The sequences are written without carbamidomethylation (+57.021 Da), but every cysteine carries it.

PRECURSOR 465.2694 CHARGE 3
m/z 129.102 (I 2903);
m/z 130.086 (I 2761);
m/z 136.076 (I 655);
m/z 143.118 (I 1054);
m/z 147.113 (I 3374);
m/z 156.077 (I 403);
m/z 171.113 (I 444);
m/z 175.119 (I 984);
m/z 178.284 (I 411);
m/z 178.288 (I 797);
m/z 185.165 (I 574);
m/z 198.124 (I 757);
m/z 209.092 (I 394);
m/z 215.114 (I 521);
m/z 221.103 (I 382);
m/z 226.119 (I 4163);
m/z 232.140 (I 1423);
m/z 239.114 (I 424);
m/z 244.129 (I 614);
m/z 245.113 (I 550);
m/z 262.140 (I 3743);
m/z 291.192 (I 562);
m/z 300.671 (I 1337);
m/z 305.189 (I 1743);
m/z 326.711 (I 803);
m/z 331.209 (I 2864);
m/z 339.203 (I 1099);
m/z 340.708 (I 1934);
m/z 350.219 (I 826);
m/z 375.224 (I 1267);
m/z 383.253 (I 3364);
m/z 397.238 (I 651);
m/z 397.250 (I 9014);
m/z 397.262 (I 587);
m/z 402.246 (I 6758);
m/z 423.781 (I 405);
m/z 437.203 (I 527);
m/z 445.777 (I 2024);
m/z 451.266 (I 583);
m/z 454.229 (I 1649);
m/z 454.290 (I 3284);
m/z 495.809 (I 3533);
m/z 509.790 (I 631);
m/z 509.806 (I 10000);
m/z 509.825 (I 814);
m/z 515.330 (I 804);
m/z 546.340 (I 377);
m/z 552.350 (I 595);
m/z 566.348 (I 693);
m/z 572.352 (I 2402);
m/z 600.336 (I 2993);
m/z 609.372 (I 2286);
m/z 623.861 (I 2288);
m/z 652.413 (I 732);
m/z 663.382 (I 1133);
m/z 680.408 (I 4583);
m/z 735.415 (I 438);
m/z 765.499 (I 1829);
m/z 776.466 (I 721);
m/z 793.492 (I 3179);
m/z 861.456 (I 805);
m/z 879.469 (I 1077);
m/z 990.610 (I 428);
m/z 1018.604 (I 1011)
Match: LVHTLNGSGLAVGR
Est. probability: 99%
Could also be: none in contention
Calculated mass: 1392.7837 Da
Precursor mass error: +1.9 ppm
Share of listed intensity explained: 18%
Cleavages seen: 9 of 13
Source protein: Serine--tRNA ligase (serS, P0A8L3)
Residues: 384-397
Species: Escherichia coli
Precursor neutral mass: 1392.786 Da
Ions assigned: 175.12 = y1, 185.17 = a2, 215.11 = y2-NH3, 232.14 = y2, 331.21 = y3, 350.22 = b3, 402.25 = y4, 451.27 = b4, 515.33 = y5, 546.34 = b5-H2O, 572.35 = y6, 735.42 = b7, 861.46 = b9-H2O, 879.47 = b9

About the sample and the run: Taxonomy: Escherichia coli. Conditions of this sample: run type: fraction series; strain: K12; material: affinity pull-down eluate from cell lysate; genotype: SPA-tagged nusG; treatment: anti-FLAG pull-down, bait NusG; extract: sulfo-SDA crosslinked tryptic peptides, peptide size exclusion fraction; fraction: SEC fraction 10. The proteins underwent trypsin digestion. The measurements were made on Orbitrap Fusion Lumos.